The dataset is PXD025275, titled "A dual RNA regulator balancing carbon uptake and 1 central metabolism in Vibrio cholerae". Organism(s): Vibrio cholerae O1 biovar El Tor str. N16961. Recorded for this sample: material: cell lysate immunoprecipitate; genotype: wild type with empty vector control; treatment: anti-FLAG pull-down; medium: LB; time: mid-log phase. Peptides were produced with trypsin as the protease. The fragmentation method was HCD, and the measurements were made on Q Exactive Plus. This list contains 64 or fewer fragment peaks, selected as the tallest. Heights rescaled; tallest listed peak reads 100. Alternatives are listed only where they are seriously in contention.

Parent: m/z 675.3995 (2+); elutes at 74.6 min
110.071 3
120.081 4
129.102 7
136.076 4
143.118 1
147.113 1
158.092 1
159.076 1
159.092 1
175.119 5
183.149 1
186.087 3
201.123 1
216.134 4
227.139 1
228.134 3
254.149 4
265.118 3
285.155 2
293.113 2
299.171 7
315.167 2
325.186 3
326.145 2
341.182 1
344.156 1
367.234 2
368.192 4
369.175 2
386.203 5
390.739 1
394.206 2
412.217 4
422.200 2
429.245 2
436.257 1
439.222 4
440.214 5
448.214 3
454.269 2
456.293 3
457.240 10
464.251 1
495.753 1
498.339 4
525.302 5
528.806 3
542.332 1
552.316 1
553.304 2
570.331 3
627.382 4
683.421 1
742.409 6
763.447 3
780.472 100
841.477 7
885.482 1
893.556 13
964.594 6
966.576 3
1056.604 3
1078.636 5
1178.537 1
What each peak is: 175.119 -> y_1 +R, 456.293 -> y_4 +PLA, 683.421 -> y_6 +IN, 390.739 -> y_7^2+ +P, 893.556 -> y_8 +I, 964.594 -> y_9 +A, 1078.636 -> y_10 +N, 159.076 -> b_2 +AS, 386.203 -> b_4 +LN, 457.240 -> b_5 +A, 158.092 -> y_1-NH3, 254.149 -> b_3-H2O, 368.192 -> b_4-H2O, 369.175 -> b_4-NH3, 440.214 -> b_5-NH3, 552.316 -> b_6-H2O, 429.245 -> a_5, 186.087 -> internal NA, 201.123 -> internal SL, 228.134 -> internal LN, 299.171 -> internal LNA, 315.167 -> internal SLN, 325.186 -> internal PIN
Suggested sequence: ASLNAIPINPLAR
Conf.: firm, 99%
Modifications: none | Calculated monoisotopic mass: 1348.7827 Da | Precursor error: +1.3 ppm | Intensity explained: 29% | Stretches of unproven order: A1-S2, I8-N9, P10-A12